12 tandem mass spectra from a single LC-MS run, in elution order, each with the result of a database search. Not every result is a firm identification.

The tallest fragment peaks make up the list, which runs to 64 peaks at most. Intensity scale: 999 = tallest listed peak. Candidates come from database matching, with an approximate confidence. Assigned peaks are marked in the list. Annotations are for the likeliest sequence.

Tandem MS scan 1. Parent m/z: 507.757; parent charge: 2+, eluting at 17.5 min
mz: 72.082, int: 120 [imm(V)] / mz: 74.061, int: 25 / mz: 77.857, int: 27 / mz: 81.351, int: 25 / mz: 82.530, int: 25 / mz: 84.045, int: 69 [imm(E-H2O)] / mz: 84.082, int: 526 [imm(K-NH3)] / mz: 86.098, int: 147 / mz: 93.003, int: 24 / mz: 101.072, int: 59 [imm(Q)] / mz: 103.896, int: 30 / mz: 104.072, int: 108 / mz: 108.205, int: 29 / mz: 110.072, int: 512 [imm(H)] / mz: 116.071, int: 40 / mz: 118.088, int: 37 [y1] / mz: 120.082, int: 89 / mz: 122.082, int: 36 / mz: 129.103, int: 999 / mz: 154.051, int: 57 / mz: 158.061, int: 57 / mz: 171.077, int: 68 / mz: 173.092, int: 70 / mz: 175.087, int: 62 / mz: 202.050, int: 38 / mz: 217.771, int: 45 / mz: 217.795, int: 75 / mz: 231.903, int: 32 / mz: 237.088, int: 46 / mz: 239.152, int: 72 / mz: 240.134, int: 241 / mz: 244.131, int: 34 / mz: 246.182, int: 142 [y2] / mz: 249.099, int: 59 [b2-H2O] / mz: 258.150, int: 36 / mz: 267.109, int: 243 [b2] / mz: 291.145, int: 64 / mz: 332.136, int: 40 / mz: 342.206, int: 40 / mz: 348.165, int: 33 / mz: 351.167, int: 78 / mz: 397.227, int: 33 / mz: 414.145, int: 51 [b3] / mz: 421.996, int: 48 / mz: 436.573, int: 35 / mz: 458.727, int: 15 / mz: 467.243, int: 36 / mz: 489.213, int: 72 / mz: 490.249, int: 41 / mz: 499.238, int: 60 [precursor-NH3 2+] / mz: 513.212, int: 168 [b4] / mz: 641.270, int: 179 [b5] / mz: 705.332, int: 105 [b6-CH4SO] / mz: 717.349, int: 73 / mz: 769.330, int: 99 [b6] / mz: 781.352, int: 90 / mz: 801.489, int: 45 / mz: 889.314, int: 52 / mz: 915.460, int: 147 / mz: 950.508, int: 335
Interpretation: HEM(ox)VQQKV
Confidence in the match: 0.99
Mods: oxidation on M3

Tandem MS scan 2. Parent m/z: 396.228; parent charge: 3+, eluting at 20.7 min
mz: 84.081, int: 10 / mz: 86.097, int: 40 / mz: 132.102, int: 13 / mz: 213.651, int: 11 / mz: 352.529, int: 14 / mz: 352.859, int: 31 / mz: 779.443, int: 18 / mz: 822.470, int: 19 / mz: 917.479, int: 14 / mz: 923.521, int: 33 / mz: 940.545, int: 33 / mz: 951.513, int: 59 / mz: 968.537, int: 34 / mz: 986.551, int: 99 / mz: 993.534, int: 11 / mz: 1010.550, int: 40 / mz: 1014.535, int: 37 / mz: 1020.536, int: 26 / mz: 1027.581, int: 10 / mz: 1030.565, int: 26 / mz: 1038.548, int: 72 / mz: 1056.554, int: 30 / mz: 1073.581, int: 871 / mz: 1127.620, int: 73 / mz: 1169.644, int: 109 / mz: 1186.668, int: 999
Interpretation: no reliable match

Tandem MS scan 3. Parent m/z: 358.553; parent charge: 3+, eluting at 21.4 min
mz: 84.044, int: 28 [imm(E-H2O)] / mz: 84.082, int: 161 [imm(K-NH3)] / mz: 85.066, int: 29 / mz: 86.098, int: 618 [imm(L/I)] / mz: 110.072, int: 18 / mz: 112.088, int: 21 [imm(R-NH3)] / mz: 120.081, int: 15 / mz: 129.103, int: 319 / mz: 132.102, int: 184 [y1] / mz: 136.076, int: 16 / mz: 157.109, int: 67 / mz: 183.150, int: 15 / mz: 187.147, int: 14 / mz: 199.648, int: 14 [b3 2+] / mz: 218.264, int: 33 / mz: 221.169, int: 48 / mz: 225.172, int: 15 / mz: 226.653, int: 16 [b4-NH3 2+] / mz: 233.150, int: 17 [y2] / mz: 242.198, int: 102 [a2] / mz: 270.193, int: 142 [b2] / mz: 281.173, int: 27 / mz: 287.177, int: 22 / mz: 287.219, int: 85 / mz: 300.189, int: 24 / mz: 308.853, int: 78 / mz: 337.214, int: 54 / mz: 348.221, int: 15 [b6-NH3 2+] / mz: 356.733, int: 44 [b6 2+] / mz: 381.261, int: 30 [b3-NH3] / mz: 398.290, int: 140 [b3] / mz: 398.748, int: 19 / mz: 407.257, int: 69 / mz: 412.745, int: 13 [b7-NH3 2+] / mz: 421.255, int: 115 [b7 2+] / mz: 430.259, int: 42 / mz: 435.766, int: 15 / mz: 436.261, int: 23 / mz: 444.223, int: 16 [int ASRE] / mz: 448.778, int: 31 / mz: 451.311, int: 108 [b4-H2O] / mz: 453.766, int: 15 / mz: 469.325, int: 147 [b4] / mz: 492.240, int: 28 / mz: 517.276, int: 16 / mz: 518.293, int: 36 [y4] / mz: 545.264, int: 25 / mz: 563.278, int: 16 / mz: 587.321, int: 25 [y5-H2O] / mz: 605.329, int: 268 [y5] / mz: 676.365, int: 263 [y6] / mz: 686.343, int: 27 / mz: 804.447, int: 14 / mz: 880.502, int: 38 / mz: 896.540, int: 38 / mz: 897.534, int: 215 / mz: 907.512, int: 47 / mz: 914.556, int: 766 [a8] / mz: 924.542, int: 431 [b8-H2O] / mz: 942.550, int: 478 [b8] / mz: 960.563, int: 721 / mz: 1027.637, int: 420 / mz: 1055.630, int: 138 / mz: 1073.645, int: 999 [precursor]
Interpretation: RLKASRETI
Confidence in the match: 0.99
Mods: none

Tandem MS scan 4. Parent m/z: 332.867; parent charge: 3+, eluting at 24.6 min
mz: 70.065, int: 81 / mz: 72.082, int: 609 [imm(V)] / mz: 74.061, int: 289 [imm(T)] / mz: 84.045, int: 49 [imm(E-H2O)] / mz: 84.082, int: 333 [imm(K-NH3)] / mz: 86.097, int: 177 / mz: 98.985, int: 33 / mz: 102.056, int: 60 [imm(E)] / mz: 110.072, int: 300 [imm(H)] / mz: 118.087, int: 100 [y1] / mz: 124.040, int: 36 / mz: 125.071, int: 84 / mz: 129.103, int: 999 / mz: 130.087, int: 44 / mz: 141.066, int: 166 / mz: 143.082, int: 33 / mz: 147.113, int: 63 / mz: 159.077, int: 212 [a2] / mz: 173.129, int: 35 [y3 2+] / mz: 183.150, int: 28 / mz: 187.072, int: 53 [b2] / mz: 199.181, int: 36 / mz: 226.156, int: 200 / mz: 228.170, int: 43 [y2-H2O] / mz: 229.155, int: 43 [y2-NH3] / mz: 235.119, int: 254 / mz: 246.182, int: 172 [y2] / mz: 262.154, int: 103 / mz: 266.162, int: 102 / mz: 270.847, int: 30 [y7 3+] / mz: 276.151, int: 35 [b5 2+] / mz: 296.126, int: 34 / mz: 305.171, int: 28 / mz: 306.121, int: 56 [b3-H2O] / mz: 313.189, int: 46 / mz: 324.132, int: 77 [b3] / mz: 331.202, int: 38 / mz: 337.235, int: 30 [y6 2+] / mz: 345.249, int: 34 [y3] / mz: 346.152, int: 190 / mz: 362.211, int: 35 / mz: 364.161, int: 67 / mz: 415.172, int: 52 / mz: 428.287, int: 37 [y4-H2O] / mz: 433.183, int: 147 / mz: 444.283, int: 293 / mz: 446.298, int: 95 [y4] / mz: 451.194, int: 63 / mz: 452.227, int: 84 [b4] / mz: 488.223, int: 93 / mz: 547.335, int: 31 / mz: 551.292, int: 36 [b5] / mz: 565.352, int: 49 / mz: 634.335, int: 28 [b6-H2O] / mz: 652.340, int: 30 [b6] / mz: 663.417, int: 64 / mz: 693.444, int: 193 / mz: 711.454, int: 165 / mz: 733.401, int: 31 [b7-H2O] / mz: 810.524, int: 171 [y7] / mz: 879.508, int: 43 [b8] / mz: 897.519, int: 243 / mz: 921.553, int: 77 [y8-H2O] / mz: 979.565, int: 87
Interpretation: GEHKVTVKV
Confidence in the match: 0.99
Mods: none

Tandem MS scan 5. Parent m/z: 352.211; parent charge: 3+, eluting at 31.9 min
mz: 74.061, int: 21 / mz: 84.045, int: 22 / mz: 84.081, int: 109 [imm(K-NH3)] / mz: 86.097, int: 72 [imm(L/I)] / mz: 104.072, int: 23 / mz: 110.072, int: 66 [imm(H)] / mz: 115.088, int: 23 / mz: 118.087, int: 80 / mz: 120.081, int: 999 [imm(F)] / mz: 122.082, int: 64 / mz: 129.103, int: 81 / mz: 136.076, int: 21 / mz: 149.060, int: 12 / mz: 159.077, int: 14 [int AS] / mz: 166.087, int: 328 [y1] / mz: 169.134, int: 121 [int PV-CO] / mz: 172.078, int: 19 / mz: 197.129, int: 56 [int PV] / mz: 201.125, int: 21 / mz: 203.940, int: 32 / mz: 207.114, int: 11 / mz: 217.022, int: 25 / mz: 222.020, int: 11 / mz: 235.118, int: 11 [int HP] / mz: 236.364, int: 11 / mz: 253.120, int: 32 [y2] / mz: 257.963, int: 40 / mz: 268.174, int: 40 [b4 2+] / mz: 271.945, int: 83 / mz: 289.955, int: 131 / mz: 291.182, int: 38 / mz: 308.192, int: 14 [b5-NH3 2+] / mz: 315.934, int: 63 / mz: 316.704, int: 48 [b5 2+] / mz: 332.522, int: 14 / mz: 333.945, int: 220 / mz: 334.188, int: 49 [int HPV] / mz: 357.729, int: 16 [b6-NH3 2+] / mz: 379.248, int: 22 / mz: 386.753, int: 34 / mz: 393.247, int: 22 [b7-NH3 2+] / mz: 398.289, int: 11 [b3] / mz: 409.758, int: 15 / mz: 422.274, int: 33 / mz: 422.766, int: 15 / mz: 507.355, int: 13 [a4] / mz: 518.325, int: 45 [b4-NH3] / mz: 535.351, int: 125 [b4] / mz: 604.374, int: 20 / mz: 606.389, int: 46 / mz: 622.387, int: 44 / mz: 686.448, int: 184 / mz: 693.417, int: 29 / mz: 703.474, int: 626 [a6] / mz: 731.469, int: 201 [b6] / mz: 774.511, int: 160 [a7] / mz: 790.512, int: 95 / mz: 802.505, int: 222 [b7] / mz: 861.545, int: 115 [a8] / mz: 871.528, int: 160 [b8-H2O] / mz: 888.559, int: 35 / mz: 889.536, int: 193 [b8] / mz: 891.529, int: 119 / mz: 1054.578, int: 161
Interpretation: KIRHPVASF
Confidence in the match: 0.99
Mods: none

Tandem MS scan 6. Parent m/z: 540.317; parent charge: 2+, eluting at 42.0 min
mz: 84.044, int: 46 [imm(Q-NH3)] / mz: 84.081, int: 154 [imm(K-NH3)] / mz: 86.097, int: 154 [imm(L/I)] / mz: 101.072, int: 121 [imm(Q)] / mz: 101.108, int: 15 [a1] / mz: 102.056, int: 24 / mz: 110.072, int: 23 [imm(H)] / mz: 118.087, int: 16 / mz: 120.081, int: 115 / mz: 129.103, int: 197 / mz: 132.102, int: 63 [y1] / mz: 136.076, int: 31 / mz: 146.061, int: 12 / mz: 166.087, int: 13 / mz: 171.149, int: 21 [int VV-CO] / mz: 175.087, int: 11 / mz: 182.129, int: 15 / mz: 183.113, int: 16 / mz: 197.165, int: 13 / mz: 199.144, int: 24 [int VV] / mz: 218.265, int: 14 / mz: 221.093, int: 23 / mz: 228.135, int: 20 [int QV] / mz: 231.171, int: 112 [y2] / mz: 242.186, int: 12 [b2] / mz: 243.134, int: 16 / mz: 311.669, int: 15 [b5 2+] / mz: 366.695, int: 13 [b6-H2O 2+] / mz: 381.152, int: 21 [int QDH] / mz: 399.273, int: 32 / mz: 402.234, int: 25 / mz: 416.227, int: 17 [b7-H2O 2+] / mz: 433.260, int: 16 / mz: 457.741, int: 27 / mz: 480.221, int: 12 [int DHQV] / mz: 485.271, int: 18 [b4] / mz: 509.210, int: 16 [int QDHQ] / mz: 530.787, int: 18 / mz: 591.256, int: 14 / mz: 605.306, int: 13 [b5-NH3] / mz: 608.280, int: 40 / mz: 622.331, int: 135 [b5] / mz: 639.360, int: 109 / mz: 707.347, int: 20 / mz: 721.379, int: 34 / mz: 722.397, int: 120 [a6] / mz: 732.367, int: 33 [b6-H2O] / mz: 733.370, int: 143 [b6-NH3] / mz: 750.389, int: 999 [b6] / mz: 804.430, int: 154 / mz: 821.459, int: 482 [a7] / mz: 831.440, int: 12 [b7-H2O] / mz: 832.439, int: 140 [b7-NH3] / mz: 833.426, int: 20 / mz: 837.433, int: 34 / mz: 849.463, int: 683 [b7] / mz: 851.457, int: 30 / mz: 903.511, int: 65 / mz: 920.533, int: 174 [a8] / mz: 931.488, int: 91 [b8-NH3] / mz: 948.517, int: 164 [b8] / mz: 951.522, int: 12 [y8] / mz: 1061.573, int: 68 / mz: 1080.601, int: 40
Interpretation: KIQDHQVVI
Confidence in the match: 0.99
Mods: none

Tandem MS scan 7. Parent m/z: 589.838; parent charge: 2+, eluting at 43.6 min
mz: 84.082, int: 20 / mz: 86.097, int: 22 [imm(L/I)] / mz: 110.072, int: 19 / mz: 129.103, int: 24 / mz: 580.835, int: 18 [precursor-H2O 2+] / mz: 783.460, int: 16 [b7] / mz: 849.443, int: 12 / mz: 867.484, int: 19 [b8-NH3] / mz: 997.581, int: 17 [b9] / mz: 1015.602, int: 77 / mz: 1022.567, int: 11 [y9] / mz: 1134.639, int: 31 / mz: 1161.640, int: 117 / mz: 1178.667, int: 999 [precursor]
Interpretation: RTAQGLRTLY
Confidence in the match: 0.90
Mods: none

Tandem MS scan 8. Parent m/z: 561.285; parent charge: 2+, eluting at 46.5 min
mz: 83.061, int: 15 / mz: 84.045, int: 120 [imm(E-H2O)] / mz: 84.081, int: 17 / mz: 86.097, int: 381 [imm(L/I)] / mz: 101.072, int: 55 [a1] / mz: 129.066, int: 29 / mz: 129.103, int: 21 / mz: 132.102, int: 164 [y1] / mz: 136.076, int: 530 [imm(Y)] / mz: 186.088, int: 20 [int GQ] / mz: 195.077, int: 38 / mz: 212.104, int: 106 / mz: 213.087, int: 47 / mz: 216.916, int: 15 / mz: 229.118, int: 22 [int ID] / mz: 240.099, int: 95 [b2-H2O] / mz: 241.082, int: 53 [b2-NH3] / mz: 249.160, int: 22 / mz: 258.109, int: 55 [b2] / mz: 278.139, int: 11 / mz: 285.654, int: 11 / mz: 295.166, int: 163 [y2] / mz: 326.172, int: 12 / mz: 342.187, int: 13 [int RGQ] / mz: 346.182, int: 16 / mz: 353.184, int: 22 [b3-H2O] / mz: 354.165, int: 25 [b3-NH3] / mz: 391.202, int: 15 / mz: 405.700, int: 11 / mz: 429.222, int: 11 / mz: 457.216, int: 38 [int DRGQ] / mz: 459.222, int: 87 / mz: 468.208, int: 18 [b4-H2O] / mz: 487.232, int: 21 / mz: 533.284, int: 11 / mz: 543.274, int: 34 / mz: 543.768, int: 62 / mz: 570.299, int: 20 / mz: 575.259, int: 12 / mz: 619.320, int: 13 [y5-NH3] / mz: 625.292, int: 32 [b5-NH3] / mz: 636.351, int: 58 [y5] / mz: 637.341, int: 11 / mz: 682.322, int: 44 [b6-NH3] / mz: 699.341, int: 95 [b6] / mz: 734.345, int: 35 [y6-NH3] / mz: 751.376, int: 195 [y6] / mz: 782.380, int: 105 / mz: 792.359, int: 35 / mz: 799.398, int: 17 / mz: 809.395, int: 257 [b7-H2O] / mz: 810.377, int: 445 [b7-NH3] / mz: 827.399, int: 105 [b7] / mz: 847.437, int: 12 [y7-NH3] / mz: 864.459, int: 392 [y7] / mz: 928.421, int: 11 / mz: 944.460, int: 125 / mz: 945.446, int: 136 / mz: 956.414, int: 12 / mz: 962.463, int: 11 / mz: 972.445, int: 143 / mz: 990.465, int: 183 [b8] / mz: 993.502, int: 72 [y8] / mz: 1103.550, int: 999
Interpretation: QEIDRGQYI
Confidence in the match: 0.99
Mods: none

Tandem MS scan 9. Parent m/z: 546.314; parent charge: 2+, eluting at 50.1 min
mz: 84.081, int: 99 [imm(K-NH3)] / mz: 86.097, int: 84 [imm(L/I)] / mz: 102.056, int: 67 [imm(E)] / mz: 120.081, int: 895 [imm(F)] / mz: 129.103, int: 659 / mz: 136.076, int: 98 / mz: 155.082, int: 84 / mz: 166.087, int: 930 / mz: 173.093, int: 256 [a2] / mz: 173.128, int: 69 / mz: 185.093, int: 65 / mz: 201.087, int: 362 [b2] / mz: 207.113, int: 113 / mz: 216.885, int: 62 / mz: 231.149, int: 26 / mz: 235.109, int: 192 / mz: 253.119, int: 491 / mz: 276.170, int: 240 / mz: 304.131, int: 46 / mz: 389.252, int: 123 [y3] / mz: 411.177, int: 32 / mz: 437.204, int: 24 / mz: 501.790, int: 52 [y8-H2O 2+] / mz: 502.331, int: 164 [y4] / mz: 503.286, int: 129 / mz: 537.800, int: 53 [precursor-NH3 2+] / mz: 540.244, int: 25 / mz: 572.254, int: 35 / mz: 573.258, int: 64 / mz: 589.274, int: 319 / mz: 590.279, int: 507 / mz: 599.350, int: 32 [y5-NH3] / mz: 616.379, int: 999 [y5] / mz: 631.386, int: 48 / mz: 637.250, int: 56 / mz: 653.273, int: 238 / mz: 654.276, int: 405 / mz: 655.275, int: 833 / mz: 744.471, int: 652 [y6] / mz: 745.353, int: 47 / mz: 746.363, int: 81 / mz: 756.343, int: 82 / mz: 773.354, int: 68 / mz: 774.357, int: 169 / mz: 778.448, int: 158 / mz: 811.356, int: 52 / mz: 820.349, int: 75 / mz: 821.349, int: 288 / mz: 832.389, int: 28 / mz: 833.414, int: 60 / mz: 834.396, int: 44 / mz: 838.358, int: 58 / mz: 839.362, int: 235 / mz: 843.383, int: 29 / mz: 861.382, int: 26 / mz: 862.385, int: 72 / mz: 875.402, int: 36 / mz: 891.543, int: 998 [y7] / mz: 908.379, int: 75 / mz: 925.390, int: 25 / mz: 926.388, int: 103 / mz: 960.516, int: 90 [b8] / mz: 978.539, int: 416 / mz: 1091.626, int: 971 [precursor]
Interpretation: AEFKNITRI
Confidence in the match: 0.99
Mods: none

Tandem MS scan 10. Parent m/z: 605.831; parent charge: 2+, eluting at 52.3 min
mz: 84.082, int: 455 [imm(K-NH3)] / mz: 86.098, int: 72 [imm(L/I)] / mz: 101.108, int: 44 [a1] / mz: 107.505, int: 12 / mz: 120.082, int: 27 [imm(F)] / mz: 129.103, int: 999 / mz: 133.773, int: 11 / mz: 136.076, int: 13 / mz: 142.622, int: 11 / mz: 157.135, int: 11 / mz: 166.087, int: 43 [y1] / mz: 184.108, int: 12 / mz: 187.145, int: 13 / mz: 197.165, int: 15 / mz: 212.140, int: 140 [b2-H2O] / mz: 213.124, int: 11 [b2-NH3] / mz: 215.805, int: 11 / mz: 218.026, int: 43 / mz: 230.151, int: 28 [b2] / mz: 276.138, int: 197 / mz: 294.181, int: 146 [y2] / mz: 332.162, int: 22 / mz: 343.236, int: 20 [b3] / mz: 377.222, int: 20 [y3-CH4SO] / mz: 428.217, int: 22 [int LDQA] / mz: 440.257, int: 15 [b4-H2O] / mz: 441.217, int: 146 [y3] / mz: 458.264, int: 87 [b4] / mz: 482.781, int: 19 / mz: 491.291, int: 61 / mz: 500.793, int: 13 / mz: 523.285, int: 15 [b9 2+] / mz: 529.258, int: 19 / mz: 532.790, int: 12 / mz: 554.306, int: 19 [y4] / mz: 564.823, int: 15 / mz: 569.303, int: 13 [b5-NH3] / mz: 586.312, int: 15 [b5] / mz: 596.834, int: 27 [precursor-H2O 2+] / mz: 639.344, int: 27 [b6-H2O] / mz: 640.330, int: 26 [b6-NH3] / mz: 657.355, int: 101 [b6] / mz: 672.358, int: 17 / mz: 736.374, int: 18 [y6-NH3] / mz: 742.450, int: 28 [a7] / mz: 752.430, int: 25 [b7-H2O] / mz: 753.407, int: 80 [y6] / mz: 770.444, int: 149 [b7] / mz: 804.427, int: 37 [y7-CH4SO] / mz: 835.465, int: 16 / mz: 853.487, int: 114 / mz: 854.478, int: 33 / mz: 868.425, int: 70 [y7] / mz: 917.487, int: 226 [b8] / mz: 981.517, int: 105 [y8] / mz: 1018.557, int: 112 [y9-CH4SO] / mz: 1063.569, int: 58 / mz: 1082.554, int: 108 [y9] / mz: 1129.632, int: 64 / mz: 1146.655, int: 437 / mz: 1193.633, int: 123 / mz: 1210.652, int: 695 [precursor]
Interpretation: KTLDQAIM(ox)KF
Confidence in the match: 0.99
Mods: oxidation on M8

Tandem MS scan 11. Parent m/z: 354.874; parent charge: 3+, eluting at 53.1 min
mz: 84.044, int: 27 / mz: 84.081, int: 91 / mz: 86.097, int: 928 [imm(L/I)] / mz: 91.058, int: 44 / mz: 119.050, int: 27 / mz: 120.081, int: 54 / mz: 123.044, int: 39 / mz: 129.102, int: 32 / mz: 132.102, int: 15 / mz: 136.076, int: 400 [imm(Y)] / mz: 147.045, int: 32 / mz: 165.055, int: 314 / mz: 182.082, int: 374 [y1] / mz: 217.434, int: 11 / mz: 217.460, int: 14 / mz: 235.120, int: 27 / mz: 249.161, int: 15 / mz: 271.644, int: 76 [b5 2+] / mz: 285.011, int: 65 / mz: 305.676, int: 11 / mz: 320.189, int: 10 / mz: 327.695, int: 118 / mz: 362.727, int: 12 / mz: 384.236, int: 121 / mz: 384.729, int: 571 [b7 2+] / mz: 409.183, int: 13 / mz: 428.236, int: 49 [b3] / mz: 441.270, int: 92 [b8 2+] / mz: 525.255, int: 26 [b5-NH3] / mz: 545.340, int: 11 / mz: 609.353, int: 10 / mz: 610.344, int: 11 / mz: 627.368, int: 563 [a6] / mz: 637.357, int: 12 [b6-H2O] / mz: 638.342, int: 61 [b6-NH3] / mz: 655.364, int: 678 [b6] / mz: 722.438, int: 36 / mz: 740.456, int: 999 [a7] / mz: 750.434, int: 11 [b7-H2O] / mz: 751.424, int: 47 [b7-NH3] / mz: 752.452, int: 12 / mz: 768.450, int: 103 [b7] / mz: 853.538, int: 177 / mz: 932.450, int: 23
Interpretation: RRDGGIIIY
Confidence in the match: 0.99
Mods: none

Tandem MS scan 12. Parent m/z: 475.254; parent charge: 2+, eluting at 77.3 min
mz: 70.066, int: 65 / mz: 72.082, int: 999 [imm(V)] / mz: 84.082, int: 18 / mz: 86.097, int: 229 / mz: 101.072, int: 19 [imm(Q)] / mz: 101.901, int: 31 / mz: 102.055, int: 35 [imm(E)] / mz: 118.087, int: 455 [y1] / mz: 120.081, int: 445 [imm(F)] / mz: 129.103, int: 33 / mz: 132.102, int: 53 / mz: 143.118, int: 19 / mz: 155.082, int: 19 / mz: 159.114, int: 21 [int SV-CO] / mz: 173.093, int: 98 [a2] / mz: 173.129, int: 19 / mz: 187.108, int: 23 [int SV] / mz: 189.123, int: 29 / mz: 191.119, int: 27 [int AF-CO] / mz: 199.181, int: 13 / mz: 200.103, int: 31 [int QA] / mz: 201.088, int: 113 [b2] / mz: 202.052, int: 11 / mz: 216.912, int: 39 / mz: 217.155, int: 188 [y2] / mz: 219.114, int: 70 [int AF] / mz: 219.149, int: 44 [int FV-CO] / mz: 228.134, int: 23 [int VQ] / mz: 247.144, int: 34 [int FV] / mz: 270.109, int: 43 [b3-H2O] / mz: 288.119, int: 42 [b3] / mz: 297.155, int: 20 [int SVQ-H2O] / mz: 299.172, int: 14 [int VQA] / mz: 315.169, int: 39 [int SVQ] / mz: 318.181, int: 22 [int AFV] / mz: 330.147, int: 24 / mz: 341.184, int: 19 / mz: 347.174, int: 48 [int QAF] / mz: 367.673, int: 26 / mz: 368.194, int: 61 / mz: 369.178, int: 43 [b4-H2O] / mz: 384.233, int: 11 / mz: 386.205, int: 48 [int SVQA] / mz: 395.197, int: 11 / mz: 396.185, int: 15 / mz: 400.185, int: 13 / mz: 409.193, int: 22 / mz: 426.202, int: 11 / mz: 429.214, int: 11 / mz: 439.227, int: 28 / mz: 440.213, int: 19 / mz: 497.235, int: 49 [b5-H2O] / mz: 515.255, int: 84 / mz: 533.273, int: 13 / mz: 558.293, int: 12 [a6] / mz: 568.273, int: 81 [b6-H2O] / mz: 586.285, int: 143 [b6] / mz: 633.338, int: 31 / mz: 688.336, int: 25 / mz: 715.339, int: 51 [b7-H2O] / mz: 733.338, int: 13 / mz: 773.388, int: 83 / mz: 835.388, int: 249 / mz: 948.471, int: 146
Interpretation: AESVQAFVV
Confidence in the match: 0.99
Mods: none

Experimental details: Source species: Homo sapiens. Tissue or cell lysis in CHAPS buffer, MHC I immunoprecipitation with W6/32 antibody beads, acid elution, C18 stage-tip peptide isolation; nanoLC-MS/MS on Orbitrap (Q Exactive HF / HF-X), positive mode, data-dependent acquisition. Experimental condition: extract: MHC class I immunoprecipitated peptides. The peptides were not produced by a protease digestion step.